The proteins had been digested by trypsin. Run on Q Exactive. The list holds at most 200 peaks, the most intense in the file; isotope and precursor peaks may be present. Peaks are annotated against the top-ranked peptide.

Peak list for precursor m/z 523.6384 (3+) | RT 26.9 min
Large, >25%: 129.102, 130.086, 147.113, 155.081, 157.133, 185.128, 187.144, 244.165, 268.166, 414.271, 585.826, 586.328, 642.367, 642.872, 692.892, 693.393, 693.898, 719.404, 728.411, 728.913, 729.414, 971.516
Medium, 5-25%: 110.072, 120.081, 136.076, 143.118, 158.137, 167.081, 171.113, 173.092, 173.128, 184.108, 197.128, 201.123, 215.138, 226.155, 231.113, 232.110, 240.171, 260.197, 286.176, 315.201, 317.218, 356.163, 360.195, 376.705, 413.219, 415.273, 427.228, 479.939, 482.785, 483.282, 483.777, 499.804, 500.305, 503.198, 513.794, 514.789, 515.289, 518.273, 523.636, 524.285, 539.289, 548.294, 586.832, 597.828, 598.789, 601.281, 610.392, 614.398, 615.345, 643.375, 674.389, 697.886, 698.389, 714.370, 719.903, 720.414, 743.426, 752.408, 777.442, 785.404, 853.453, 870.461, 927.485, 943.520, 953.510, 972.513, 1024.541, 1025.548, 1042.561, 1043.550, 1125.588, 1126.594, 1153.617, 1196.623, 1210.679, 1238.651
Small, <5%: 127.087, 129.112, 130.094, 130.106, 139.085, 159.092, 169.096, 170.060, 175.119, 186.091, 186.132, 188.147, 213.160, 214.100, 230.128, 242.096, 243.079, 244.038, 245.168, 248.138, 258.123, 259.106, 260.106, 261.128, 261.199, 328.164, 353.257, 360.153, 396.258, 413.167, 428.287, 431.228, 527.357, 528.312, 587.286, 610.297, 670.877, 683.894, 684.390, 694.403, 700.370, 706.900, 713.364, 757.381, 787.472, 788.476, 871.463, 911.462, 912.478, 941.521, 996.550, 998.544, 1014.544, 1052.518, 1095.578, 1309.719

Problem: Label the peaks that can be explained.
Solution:
- 127.087: internal PG-CO
- 129.102: y1-H2O
- 130.086: y1-NH3
- 143.118: internal LG-CO
- 147.113: y1
- 155.081: internal PG
- 157.133: a2
- 158.137: a2 13C
- 171.113: internal LG
- 173.092: internal AT
- 173.128: internal VT-CO
- 185.128: b2
- 186.132: b2 13C
- 187.144: internal TL-CO
- 188.147: internal TL-CO 13C
- 197.128: internal TL-H2O
- 201.123: internal VT
- 215.138: internal TL
- 260.197: y2
- 261.199: y2 13C
- 268.166: b3-H2O
- 286.176: b3
- 317.218: y3
- 396.258: y4-H2O
- 414.271: y4
- 415.273: y4 13C
- 499.804: y9++
- 500.305: y9++ 13C
- 523.636: prec+++
- 585.826: y11++
- 586.328: y11++ 13C
- 586.832: y11++ 13C2
- 642.367: y12++
- 642.872: y12++ 13C
- 643.375: y12++ 13C2
- 683.894: y13-H2O++
- 684.390: y13-H2O++ 13C
- 692.892: y13++
- 693.393: y13++ 13C
- 693.898: y13++ 13C2
- 694.403: y13++ 13C3
- 719.404: y14-H2O++
- 719.903: y14-H2O++ 13C
- 728.411: y14++
- 728.913: y14++ 13C
- 729.414: y14++ 13C2
- 743.426: y7
- 1153.617: y11-NH3
- 1309.719: b13

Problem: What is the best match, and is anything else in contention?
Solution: IATLGDRVEVTPGLK [99%]

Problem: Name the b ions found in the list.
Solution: b2, b3 and b13.

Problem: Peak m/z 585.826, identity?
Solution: m/z 585.826: y11++, the last 11 residues (GDRVEVTPGLK), charge 2+.

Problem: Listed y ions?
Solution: y1, y2, y3, y4, y7, y9, y11, y12, y13 and y14.

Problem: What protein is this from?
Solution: Ribosomal large subunit pseudouridine synthase B (rluB, Q8ZP51, Salmonella typhimurium), residues 35 to 49; it is shared, with other genes numbering 3.